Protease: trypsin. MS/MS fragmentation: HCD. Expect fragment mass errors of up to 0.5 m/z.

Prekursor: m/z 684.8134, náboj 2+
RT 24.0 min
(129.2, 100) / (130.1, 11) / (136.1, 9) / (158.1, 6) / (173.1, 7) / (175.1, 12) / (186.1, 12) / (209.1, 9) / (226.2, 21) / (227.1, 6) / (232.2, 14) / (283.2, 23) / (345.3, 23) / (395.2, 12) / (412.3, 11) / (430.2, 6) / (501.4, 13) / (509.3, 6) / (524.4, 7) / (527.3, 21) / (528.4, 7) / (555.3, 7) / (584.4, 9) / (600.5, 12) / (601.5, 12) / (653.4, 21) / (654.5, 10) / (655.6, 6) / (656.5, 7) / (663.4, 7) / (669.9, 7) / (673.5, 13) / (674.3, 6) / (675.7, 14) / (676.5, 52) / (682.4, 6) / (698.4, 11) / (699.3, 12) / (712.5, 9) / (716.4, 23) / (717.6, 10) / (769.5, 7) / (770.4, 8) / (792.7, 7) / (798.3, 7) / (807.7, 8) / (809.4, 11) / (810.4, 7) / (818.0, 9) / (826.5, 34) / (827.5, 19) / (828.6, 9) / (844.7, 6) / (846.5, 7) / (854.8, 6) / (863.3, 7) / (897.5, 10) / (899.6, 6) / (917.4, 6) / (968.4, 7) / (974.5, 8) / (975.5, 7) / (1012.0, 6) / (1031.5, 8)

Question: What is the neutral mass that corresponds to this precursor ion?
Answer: Neutral mass: 1367.612 Da; formula: (m/z − 1.00728) × 2.

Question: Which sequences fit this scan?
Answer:
#1 RLMAEDEEGYR (near certain, 99%)

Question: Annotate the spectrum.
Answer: 129.2: a1 | 716.4: b6 | 653.4: y5 | 675.7: precursor-H2O(2+) | 175.1: y1 | 395.2: y3 | 699.3: b6-NH3 | 698.4: b6-H2O | 654.5: y5 M+1 | 897.5: y7 | 717.6: b6 M+1 | 584.4: b5-NH3 | 136.1: imm Y | 974.5: b8 | 1031.5: b9 | 968.4: y8 | 524.4: y4 | 158.1: y1-NH3